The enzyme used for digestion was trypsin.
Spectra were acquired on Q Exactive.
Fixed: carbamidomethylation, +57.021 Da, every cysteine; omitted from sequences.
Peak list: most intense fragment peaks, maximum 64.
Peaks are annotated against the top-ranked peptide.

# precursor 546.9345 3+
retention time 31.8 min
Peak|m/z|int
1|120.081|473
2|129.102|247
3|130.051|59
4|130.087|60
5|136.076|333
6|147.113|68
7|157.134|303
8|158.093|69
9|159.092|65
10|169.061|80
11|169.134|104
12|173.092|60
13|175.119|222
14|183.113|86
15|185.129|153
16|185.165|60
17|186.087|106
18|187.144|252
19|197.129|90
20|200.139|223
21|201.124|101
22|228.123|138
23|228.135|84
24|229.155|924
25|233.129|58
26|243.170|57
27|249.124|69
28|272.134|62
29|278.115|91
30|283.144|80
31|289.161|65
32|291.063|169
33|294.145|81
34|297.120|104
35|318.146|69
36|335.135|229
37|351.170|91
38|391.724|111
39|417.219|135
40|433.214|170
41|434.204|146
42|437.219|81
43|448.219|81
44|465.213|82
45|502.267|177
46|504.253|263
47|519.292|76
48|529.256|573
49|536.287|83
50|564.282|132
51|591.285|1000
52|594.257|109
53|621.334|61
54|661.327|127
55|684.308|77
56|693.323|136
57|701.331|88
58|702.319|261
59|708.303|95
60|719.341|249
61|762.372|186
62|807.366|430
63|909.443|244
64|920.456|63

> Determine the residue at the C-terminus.
Arginine [R].

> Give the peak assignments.
175.119 is y1; 289.161 is y2; 504.253 is y4; 591.285 is y5; 719.341 is y6; 197.129 is b2; 417.219 is b4; 564.282 is b5; 693.323 is b6; 807.366 is b7; 920.456 is b8; 158.093 is y1-17; 272.134 is y2-17; 701.331 is y6-18; 702.319 is y6-17; 351.170 is y6-18^2; 529.256 is y9-18^2; 169.134 is a2; 536.287 is a5; 200.139 is int. NL-28; 228.135 is int. NL; 318.146 is int. PYG; 465.213 is int. PYGF; 594.257 is int. PYGFE; 708.303 is int. PYGFEN; 120.081 is Imm-F; 136.076 is Imm-Y

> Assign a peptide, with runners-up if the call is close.
* VPYGFENLQSSQNR: 0.99

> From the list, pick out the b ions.
b2, b4, b5, b6, b7 and b8.